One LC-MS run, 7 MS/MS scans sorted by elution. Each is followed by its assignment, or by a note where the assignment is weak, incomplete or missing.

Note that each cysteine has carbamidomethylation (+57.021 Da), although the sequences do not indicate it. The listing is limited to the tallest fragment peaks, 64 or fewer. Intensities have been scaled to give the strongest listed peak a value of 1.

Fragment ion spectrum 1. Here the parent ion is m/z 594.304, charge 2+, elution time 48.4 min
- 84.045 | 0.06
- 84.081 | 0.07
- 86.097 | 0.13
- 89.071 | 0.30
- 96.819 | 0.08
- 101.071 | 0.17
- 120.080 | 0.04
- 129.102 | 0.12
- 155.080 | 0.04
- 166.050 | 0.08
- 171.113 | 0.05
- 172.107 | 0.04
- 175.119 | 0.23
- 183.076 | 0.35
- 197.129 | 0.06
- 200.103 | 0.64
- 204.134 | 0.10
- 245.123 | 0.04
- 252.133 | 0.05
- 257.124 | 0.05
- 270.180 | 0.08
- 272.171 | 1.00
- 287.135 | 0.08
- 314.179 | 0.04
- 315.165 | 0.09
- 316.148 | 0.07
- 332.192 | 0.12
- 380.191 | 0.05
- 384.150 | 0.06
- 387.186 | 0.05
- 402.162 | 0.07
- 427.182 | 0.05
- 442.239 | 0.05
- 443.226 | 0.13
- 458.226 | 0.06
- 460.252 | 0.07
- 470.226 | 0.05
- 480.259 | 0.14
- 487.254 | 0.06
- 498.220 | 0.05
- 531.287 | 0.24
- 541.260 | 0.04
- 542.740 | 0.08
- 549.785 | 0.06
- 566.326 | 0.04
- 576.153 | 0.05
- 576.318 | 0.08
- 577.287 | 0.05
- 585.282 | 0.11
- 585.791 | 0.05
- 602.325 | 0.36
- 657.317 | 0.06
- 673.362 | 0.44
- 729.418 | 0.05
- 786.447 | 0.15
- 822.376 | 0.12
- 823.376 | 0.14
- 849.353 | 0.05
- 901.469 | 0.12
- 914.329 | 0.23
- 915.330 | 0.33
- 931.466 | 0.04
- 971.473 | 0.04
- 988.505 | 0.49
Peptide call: no confident match

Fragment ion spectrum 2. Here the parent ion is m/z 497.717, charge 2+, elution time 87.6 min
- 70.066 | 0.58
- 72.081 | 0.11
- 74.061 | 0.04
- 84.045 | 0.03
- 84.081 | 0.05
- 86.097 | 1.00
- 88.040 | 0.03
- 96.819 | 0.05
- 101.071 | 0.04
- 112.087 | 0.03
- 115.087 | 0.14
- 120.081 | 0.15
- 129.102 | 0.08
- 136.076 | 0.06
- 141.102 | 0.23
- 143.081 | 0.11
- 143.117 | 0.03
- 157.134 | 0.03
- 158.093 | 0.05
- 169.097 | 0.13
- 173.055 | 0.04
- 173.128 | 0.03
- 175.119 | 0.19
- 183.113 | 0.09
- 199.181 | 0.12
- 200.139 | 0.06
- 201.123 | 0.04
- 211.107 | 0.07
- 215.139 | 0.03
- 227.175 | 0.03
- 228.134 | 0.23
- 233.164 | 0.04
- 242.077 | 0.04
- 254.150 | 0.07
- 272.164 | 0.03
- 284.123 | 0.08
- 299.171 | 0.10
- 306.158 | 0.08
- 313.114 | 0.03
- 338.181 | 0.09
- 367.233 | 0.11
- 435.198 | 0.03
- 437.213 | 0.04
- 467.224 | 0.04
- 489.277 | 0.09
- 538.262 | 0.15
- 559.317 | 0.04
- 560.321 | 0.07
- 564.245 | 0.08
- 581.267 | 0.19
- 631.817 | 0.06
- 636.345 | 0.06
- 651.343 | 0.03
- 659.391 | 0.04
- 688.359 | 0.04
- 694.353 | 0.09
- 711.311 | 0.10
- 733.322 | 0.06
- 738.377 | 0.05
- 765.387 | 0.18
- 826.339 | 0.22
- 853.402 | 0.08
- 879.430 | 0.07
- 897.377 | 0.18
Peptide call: PADFEEMR (0.99)
Peptide ends: one end was not made by the enzyme
Annotation: imm P 70.066, a2+ 141.102, y6+ 826.339, y1+ 175.119, y7+ 897.377, imm F 120.081, b2+ 169.097, y5+ 711.311, b3+ 284.123, y2+ 306.158, y4+ 564.245, y1-NH3+ 158.093, imm E-H2O 84.045, y3+ 435.198, imm D 88.040, imm R-NH3 112.087

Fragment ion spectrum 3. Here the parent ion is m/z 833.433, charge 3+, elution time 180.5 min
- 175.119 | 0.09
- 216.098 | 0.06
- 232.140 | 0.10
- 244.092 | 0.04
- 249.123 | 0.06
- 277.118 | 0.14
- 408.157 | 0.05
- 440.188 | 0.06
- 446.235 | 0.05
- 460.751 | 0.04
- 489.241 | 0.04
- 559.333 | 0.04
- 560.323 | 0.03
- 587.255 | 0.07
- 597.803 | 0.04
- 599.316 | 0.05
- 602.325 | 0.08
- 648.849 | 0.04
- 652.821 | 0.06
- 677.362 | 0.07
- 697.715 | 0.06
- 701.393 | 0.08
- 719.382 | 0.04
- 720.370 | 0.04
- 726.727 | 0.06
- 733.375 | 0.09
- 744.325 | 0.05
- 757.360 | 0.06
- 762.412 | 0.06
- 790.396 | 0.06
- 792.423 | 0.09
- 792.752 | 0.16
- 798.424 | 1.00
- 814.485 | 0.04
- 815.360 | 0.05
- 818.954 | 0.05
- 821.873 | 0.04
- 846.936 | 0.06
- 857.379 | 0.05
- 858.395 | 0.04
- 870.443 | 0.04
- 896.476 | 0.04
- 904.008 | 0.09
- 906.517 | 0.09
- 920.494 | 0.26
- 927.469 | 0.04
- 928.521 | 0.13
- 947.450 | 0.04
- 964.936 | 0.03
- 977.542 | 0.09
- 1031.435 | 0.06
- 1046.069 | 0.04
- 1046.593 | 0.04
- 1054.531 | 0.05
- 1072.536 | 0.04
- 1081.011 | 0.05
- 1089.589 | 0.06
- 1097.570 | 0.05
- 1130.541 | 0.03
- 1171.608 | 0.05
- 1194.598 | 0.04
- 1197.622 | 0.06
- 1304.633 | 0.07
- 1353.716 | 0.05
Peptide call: none found

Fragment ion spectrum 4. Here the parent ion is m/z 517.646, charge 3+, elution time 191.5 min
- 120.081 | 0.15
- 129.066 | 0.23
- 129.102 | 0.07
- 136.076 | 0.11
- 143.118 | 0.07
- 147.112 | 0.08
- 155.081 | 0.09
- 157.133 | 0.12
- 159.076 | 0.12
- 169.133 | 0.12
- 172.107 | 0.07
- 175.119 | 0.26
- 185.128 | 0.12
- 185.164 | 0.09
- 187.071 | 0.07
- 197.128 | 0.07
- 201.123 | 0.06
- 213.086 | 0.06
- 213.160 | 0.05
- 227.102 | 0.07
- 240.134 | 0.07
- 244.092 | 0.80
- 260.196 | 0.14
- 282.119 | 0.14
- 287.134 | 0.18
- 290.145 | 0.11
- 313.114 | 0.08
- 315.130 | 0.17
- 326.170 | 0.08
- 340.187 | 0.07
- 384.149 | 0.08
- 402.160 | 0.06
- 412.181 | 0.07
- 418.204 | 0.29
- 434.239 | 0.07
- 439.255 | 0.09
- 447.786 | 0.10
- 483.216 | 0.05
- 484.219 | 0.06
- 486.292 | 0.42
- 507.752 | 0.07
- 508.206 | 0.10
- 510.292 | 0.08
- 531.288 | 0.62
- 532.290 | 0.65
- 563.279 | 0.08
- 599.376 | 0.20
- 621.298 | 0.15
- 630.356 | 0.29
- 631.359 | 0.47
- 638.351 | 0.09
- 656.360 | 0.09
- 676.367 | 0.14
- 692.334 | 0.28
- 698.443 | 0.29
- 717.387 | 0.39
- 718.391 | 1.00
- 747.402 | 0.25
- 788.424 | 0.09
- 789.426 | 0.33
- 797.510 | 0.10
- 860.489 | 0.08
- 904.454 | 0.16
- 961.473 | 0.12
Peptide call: ETLIAAGPVVLPELK as its M+1 isotope (0.99)
Annotation: y4+ 486.292, y6+ 698.443, y5+ 599.376, y2+ 260.196, y8++ 447.786, y7+ 797.510, b7-H2O+ 638.351, b7+ 656.360, b4-H2O+ 439.255, b3-H2O+ 326.170, b5-H2O+ 510.292, y1+ 147.112, y1-H2O+ 129.102, b2-H2O+ 213.086

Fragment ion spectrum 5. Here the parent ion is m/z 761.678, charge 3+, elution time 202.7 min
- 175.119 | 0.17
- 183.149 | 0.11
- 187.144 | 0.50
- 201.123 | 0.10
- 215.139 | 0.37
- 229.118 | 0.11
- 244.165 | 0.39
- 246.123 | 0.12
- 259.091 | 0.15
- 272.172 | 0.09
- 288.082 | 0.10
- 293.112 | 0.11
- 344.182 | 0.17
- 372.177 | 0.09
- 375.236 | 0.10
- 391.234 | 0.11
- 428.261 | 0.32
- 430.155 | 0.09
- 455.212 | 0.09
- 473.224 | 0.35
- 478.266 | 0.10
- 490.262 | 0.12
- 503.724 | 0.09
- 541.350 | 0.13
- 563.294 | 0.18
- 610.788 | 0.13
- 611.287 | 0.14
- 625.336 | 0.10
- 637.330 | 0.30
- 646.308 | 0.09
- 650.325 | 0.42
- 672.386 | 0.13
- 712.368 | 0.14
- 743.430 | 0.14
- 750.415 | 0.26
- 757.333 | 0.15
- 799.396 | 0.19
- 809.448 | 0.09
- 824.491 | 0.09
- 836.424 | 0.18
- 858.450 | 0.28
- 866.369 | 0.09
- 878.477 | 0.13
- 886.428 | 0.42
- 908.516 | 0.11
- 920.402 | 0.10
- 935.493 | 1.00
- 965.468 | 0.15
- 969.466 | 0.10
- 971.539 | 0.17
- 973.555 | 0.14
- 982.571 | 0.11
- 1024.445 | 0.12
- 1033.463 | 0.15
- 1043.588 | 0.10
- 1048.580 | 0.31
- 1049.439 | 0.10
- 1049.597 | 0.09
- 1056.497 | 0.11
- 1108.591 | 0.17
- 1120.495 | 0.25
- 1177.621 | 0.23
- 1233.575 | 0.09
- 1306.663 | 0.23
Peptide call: AADGDVDLYELSM(+15.99)SSSFSFPK as its M+1 isotope (0.99)
Annotation: y8+ 886.428, y2+ 244.165, y10+ 1120.495, y7+ 799.396, b8+ 757.333, y9+ 1033.463, y6+ 712.368, y3+ 391.234, y10-CH4SO+ 1056.497, y5+ 625.336, b9+ 920.402, b10+ 1049.439, y9-CH4SO+ 969.466, internal-DGD 288.082, y4+ 478.266, y11+ 1233.575, b5+ 430.155

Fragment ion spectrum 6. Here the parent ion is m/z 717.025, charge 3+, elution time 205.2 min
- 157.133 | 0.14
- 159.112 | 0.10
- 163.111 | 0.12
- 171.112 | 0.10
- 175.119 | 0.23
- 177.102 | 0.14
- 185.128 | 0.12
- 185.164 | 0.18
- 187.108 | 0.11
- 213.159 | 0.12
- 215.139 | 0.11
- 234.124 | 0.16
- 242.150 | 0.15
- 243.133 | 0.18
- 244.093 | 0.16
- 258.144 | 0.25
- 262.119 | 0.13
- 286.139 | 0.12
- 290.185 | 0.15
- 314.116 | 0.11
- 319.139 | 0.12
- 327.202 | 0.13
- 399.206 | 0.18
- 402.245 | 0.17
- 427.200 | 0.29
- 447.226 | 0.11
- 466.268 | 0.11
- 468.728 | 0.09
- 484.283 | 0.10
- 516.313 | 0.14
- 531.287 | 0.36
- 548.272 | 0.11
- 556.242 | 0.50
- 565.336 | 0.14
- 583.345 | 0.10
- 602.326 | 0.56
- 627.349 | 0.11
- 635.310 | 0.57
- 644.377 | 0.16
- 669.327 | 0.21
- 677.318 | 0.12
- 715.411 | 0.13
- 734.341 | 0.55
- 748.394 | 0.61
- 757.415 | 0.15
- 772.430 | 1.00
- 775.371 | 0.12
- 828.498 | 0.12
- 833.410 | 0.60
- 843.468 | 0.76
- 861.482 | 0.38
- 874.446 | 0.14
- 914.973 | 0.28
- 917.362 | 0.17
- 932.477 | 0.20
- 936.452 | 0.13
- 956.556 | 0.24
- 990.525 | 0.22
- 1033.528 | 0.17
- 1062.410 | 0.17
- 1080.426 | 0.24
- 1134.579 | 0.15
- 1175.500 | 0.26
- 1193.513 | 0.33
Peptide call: VAGGTGPM(+15.99)DDYLIAGLAEINR (0.95)
Peptide ends: one end was not made by the enzyme
Annotation: y7+ 772.430, y8+ 843.468, y5+ 602.326, y4+ 531.287, b12+ 1193.513, b12-H2O+ 1175.500, y9+ 956.556, b11+ 1080.426, y1+ 175.119, y3+ 402.245, b11-H2O+ 1062.410, b10+ 917.362, internal-IAG 242.150, y6+ 715.411, b2+ 171.112

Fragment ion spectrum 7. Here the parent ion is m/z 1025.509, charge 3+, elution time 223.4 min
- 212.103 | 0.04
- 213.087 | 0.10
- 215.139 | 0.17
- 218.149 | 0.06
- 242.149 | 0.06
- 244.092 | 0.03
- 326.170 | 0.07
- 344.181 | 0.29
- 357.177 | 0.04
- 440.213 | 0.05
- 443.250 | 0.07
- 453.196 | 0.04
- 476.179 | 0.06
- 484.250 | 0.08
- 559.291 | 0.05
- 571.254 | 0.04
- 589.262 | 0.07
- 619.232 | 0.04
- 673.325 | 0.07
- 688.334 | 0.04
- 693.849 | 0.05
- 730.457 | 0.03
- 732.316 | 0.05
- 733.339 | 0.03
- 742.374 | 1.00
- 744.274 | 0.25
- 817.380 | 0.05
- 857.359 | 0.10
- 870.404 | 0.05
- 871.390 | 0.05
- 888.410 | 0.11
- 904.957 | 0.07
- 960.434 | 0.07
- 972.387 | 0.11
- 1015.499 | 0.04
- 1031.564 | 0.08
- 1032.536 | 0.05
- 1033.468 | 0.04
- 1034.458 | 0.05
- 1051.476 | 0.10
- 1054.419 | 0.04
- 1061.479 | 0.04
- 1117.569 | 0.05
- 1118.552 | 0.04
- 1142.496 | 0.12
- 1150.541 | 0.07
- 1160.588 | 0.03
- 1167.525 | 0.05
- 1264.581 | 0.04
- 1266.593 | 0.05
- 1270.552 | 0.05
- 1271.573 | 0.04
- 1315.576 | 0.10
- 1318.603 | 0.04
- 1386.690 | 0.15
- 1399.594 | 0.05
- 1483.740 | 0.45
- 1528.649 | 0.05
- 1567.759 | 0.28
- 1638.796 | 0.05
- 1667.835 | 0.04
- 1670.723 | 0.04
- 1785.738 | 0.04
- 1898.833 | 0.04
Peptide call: TMNEIVEAYVNPDLPPEEWDTAQLVAK as its M+2 isotope (0.90)
Annotation: y13++ 742.374, y13+ 1483.740, y12+ 1386.690, b8+ 888.410, internal-PD 213.087, b9+ 1051.476, y9+ 1031.564, b10+ 1150.541, b5+ 589.262, y16++ 904.957, internal-PDL 326.170, b4+ 476.179, y2+ 218.149, internal-QL 242.149, internal-NPDL 440.213, b9-NH3+ 1034.458, y12++ 693.849, b8-H2O+ 870.404, b8-NH3+ 871.390, b7+ 817.380, b9-H2O+ 1033.468, internal-PPEE 453.196, b5-H2O+ 571.254, b11+ 1264.581, b6+ 688.334, internal-NP 212.103, internal-NEI 357.177, internal-NE 244.092, y10+ 1160.588

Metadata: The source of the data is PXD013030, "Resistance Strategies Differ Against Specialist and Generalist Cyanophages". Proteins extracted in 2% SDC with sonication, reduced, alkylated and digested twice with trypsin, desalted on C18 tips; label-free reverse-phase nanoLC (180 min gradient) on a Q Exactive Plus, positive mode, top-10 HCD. The sample: organism: Synechococcus; treatment: uninfected. The proteins underwent trypsin digestion. How were the ions fragmented? By HCD.